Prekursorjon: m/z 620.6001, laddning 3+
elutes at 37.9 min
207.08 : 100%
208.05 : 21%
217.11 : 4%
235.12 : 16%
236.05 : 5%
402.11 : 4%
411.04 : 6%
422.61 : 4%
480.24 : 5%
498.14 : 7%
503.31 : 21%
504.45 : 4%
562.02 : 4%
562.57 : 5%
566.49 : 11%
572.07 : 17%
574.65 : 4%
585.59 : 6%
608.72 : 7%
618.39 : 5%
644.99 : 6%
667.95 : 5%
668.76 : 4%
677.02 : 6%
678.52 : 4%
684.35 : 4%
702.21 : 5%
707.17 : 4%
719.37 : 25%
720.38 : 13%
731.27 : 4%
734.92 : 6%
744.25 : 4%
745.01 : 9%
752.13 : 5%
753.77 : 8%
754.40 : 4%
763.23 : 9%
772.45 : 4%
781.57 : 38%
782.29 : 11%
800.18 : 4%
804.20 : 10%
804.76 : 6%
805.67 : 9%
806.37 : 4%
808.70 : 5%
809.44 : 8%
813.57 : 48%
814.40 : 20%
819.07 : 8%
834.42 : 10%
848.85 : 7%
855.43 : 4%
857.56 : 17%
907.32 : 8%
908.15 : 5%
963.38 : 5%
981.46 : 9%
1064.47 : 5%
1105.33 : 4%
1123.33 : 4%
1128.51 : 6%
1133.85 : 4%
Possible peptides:
- SFTGDHSM(ox)FDTDTVQR [0.99]
Theoretical neutral mass: 1858.7792 Da
Explained intensity: 45%
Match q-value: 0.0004
Precursor neutral mass: 1858.778 Da
Order taken from the database: S1-F2, G4-D5, H6-S7, T13-R16
Peak labels:
207.08,a2
217.11,b2-H2O
235.12,b2
480.24,a5
503.31,y4
504.45,y4 M+1
618.39,y5
677.02,y11^2+
719.37,y6
720.38,y6 M+1
753.77,y13-H2O^2+
763.23,y13^2+
813.57,y14^2+
834.42,y7
981.46,y8
1128.51,y9

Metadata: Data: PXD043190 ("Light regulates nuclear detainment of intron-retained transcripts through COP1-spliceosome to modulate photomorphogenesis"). Origin (species): Arabidopsis thaliana. Recorded for this sample: genotype: DCS6 overexpression (YFP tag); treatment: immunoprecipitation bait DCS6 (YFP tag). Digested with trypsin. Spectra were acquired by HCD fragmentation; the instrument was Orbitrap Fusion. Fragment m/z values are accurate only to about 0.5.